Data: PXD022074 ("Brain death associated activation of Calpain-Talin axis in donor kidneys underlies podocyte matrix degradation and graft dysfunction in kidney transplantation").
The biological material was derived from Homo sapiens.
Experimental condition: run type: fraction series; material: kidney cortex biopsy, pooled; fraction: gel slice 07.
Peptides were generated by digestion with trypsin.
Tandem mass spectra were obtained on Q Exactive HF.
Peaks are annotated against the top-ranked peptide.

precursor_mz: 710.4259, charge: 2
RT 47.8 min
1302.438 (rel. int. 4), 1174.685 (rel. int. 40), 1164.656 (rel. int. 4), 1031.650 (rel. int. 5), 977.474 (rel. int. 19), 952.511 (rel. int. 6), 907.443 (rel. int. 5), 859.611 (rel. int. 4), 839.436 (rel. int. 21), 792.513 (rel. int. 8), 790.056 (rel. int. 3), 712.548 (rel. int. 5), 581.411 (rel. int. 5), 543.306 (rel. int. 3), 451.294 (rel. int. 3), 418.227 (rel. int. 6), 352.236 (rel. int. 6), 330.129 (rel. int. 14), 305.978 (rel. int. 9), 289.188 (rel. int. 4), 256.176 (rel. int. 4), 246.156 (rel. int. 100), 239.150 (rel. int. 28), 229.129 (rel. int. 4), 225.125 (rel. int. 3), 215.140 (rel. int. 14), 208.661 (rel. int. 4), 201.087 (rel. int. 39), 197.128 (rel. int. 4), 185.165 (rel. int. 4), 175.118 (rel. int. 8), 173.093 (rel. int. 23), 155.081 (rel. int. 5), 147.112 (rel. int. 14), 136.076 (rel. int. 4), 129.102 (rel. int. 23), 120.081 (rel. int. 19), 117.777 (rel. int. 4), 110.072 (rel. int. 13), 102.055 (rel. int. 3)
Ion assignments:
m/z 175.118: y1
m/z 246.156: y2
m/z 839.436: y8
m/z 952.511: y9
m/z 256.176: b2
m/z 581.411: b5
m/z 792.513: b7
m/z 1174.685: b11
m/z 229.129: y2-NH3
m/z 239.150: b2-NH3
m/z 352.236: b3-NH3
m/z 155.081: internal PG
Matches:
1) VRLVLPNPGLDAR [near certain]
Mods: none
Monoisotopic mass: 1418.8358 Da
Precursor mass error: +1.0 ppm
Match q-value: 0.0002
Neutral mass: 1418.837 Da
Residues whose order the peaks leave open: V1-R2, L3-V4, P6-N7, P8-D11